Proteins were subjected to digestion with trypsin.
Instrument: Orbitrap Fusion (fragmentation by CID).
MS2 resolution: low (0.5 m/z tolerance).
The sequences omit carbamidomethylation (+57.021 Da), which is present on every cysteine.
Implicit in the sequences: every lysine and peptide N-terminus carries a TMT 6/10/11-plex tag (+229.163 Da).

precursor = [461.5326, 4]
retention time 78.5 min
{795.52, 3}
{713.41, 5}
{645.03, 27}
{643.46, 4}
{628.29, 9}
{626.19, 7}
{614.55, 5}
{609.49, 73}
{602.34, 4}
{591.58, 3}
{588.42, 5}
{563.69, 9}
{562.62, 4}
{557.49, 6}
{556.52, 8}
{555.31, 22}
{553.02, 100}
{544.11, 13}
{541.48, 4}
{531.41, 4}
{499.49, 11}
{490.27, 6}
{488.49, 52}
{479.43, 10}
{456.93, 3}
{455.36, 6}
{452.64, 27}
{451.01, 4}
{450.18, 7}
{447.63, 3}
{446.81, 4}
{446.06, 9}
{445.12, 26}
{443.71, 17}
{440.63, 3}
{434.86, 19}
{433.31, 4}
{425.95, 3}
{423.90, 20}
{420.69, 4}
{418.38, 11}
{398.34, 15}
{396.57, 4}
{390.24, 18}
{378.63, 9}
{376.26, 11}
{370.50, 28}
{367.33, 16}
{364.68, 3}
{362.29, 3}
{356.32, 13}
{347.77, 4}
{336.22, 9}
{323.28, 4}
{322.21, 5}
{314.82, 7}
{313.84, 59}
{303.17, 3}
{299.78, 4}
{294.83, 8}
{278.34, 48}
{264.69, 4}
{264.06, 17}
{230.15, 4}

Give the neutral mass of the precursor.
Evaluating 4 × (m/z − 1.00728) gives 1842.101 Da.

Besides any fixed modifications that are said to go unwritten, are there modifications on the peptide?
None to report.

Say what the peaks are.
  278.34 b3++
  313.84 b4++
  367.33 y2++
  370.50 b5++
  376.26 y1
  390.24 a2
  418.38 b2
  423.90 y3++
  434.86 b6++
  488.49 y4++
  499.49 b7++
  553.02 y5++
  555.31 b3
  609.49 y6++
  645.03 y7++
  713.41 y8++

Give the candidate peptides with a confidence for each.
  MGHALEEIKK | firm, 99%

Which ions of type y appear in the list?
y1, y2, y3, y4, y5, y6, y7 and y8.

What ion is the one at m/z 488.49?
The m/z 488.49 peak is y4++, meaning the last 4 residues (EIKK), charge 2+.

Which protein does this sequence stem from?
KH domain-containing, RNA-binding, signal transduction-associated protein 3 (KHDRBS3, O75525), residues 144 to 153.